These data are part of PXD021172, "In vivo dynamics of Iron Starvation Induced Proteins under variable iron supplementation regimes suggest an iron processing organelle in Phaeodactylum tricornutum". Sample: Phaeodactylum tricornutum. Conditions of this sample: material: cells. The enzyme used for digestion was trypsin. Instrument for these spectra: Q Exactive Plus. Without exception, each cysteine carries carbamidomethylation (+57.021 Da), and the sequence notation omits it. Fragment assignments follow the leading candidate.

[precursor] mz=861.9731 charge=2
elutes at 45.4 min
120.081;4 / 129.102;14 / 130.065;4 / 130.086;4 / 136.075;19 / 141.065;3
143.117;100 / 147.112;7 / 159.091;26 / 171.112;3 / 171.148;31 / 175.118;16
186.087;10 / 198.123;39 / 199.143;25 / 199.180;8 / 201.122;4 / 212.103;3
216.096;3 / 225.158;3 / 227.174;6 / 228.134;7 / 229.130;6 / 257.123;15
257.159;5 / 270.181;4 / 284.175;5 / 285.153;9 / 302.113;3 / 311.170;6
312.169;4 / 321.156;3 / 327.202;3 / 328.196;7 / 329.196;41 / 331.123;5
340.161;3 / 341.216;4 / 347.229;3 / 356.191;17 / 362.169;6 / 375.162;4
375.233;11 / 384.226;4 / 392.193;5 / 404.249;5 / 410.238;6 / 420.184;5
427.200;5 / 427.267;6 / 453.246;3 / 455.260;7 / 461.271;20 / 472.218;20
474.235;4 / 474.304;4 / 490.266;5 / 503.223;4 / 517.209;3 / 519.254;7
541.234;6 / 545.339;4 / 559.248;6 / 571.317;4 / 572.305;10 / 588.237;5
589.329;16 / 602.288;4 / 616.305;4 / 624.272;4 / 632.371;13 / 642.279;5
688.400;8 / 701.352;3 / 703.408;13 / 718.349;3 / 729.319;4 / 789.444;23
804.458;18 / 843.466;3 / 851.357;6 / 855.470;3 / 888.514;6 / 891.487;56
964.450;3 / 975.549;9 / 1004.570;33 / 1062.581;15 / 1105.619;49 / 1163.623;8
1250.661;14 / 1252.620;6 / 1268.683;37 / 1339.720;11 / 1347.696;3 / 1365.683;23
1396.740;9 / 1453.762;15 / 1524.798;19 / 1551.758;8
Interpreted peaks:
ion	m/z
y1	175.12
y3	375.23
y4	474.30
y5	545.34
y6	632.37
y7	703.41
y8	804.46
y9	891.49
y10	1004.57
y11	1105.62
y12	1268.68
y13	1339.72
y14	1396.74
y15	1453.76
y16	1524.80
b2	199.14
b3	270.18
b4	327.20
b5	384.23
b6	455.26
y2-NH3	257.16
y12-H2O	1250.66
a2	171.15
a6	427.27
internal AGG	186.09
internal VAG	228.13
internal AGGA	257.12
internal VAGG	285.15
imm. Y	136.08
Leading candidate: VVAGGAYTLSTASAVTVR
Confidence: secure
Close rivals: none found
Mods: none; Molecular formula: C75H127N21O25; Theoretical neutral mass: 1721.9312 Da; Precursor error: +0.3 ppm; Intensity explained: 42%; Bonds covered: 15 of 17; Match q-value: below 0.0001; From protein: 60S ribosomal protein L37a (PTTT1_LOCUS16055, A0A8J9T0P3); Position in protein: 63-80; Species: Phaeodactylum tricornutum; Observed mass: 1721.932 Da